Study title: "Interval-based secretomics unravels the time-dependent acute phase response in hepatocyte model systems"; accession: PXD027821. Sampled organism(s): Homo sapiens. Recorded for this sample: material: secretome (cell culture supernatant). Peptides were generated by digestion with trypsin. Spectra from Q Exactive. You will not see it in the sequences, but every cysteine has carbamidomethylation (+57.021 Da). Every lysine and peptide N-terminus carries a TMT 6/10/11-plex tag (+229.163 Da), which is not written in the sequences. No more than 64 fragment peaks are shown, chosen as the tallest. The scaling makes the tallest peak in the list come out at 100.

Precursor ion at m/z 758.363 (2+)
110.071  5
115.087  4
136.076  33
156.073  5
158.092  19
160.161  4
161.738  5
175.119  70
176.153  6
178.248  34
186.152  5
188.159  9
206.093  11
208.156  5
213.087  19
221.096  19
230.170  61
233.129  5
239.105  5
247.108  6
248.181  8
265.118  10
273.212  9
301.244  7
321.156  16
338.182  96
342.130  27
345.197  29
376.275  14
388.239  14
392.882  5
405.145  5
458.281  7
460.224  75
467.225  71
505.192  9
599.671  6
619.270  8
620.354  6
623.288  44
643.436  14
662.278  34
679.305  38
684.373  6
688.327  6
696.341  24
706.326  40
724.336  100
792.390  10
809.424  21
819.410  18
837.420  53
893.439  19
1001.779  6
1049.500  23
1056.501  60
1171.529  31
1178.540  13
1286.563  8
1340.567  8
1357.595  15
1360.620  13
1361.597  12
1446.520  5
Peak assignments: 175.119 -> y1; 338.182 -> y2; 467.225 -> y3; 679.305 -> y5; 792.390 -> y6; 893.439 -> y7; 1056.501 -> y8; 1171.529 -> y9; 345.197 -> b1; 460.224 -> b2; 623.288 -> b3; 724.336 -> b4; 837.420 -> b5; 1049.500 -> b7; 1178.540 -> b8; 158.092 -> y1-NH3; 321.156 -> y2-NH3; 662.278 -> y5-NH3; 706.326 -> b4-H2O; 819.410 -> b5-H2O; 696.341 -> a4; 809.424 -> a5; 213.087 -> int. PD; 247.108 -> int. YT-H2O; 265.118 -> int. YT; 342.130 -> int. PDE; 505.192 -> int. PDEY; 136.076 -> imm Y; 230.170 -> tag ion
Peptide call: DDYTIPDEYR (99%)
Monoisotopic mass: 1514.7092 Da
Explained intensity: 78%
Cleavages seen: 8 of 9
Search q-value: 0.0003
Protein match: Matrin-3 (MATR3, P43243)
Location: 771-780
Observed mass: 1514.711 Da